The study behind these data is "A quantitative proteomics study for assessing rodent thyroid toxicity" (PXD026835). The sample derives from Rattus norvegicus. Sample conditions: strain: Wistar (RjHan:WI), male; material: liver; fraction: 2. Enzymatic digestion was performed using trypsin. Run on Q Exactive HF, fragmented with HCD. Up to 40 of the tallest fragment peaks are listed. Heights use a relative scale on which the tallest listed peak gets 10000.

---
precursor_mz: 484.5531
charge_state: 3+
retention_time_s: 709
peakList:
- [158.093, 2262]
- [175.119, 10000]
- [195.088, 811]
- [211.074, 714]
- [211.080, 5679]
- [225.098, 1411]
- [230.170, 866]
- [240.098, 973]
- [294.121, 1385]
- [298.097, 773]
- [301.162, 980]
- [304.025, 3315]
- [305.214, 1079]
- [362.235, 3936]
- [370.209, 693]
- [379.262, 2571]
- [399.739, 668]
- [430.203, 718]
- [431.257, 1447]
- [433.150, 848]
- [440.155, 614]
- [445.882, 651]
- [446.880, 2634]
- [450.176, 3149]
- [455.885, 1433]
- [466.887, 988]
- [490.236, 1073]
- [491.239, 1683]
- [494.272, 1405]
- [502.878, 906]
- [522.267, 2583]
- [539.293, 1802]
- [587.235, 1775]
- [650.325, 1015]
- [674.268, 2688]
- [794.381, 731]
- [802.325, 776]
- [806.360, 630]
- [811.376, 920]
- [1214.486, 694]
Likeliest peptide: (+304.21)-GC(+57.02)QQSHC(+57.02)DR, 99%
Formula: C49[13C]7H91N19[15N]2O20S2 | Theoretical neutral mass: 1450.6366 Da | Precursor error: +0.6 ppm | Matched intensity: 51% | Bond coverage: 7 of 8 | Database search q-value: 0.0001 | Measured neutral mass: 1450.637 Da | Order not shown by the fragments: C7-D8
Identified fragments: 175.119 y1+ | 450.176 y3+ | 587.235 y4+ | 294.121 y4++ | 674.268 y5+ | 802.325 y6+ | 362.235 b1+ | 522.267 b2+ | 650.325 b3+ | 158.093 y1-NH3+ | 433.150 y3-NH3+ | 494.272 a2+ | 225.098 SH internal | 298.097 HC(+57.02) internal | 305.214 intact tag